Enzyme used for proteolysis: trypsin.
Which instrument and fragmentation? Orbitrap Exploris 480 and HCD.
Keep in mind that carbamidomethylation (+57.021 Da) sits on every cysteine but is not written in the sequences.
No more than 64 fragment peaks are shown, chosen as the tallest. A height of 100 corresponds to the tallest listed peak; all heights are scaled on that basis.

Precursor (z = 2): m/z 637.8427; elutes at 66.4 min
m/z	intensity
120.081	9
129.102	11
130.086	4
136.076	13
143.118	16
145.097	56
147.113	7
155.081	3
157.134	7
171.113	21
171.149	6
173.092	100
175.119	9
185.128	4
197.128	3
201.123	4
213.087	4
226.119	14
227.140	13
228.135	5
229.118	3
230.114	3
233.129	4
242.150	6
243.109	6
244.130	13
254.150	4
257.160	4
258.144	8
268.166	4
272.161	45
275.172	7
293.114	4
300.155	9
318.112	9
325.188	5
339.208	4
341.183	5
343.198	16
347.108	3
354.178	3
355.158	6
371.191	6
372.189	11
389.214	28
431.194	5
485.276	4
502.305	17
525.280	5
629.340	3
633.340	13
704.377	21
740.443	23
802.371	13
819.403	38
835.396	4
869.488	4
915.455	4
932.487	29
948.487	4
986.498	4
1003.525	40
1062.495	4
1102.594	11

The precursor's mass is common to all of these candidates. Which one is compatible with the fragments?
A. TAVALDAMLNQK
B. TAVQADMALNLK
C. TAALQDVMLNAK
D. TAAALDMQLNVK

A, that is, TAVALDAMLNQK. b and y ions matched to peaks: 12 for A, 5 for B, 5 for C and 6 for D.

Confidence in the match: 99%
Peak annotations: y1-H2O 129.102, y1-NH3 130.086, int. AV-CO 143.118, a2 145.097, y1 147.113, b2-H2O 155.081, int. AL-CO 157.134, int. AV 171.113, b2 173.092, int. AL 185.128, int. LD-CO 201.123, int. LN 228.135, int. LD 229.118, int. AVA 242.150, int. NQ 243.109, b3-H2O 254.150, y2-H2O 257.160, y2-NH3 258.144, b3 272.161, y2 275.172, int. ALD 300.155, int. DAM 318.112, b4-H2O 325.188, b4 343.198, int. ALDA 371.191, y3-NH3 372.189, y3 389.214, int. LDAM 431.194, y4-NH3 485.276, y5 633.340, y6 704.377, y7-NH3 802.371, y7 819.403, y8-NH3 915.455, y8 932.487, y9-NH3 986.498, y9 1003.525, y10 1102.594